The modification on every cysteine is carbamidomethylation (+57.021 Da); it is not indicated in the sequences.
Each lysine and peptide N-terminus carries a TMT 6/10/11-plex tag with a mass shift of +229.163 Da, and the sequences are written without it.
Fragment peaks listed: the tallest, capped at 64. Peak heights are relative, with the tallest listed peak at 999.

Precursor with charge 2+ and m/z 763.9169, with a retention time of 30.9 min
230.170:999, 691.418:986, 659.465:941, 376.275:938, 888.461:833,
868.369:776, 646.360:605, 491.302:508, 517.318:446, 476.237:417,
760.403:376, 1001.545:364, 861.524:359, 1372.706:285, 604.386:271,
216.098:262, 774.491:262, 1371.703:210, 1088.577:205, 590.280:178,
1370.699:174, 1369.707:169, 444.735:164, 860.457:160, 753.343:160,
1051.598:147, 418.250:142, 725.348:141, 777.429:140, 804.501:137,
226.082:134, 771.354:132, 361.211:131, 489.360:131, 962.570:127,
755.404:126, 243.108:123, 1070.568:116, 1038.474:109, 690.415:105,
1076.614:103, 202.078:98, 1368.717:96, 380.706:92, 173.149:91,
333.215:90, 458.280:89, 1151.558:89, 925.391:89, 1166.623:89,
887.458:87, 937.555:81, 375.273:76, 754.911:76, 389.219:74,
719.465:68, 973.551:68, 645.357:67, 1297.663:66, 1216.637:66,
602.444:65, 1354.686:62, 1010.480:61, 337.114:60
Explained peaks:
376.275,y(1) +K
489.360,y(2) +L
602.444,y(3) +L
659.465,y(4) +G
774.491,y(5) +N(deam)
937.555,y(6) +Y
1051.598,y(7) +N
1166.623,y(8) +D
361.211,b(1) +M
476.237,b(2) +D
590.280,b(3) +N
753.343,b(4) +Y
868.369,b(5) +N(deam)
925.391,b(6) +G
1038.474,b(7) +L
1151.558,b(8) +L
333.215,a(1)
725.348,a(4)
1010.480,a(7)
754.911,parent-H2O(2+)
755.404,parent-NH3(2+)
230.170,cleaved tag
Candidate: MDNYN(deam)GLLK
Certainty: 0.99
Modified residues: deamidation on N5
Chemical formula: C62[13C]8H113N13[15N]2O20S
Calculated monoisotopic mass: 1525.8216 Da
Mass error: -1.5 ppm
Precursor neutral mass: 1525.819 Da

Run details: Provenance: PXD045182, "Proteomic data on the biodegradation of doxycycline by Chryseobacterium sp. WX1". Biological source: Chryseobacterium sp. P567. Recorded for this sample: strain: WX1; material: cells; time: 24 h; medium: doxycycline degradation medium. Digest: trypsin. The measurements used Orbitrap Exploris 480 as the mass spectrometer and HCD for fragmentation.